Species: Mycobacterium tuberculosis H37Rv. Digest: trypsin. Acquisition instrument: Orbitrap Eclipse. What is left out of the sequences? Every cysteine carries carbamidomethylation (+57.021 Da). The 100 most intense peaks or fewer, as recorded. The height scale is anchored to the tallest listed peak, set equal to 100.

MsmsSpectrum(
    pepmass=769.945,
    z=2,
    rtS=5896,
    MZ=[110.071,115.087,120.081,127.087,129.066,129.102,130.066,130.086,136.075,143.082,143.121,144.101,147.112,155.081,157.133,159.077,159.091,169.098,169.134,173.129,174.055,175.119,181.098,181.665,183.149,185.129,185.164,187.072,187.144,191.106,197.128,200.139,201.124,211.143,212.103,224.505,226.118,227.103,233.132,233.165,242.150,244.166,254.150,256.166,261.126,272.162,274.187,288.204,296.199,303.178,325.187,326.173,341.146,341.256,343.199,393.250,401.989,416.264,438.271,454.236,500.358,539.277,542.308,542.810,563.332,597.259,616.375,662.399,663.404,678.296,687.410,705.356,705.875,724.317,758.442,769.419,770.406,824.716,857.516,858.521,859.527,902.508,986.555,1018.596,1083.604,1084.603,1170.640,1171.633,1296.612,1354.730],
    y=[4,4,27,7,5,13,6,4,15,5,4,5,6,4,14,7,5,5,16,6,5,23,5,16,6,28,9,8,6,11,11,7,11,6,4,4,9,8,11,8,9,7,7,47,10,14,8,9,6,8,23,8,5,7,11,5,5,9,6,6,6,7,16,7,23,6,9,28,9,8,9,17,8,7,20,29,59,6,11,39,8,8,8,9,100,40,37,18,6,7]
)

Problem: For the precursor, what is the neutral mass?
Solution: The expression (m/z − 1.00728) × 2 evaluates to 1537.875 Da.

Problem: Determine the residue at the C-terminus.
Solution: K (lysine).

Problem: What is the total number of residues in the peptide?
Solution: 16 amino acid residues.

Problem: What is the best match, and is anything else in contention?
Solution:
1. IAALSPEVAAAVEGLK (99%)

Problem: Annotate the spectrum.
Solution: y11 (1083.604); b3 (256.166); y11 isotope (1084.603); y12 (1170.640); b2 (185.129); y8 (758.442); y12 isotope (1171.633); y11^2 (542.308); a2 (157.133); internal ALS (272.162); y1-H2O (129.102); y9 (857.516); internal AALS (343.199); y7 (687.410); y6 (616.375); internal VAA (242.150); y10 (986.555); internal PEV (326.173); y11^2 isotope (542.810); internal ALS-H2O (254.150); y1 (147.112); b5-H2O (438.271); y1-NH3 (130.086)

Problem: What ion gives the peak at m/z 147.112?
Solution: For m/z 147.112, the assignment is y1: the last residue (K), charge 1+.

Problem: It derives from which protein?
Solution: Uncharacterized GMC-type oxidoreductase Rv0492c (Rv0492c, P9WMV7), residues 86 to 101.

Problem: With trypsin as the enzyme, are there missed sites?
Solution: None were missed.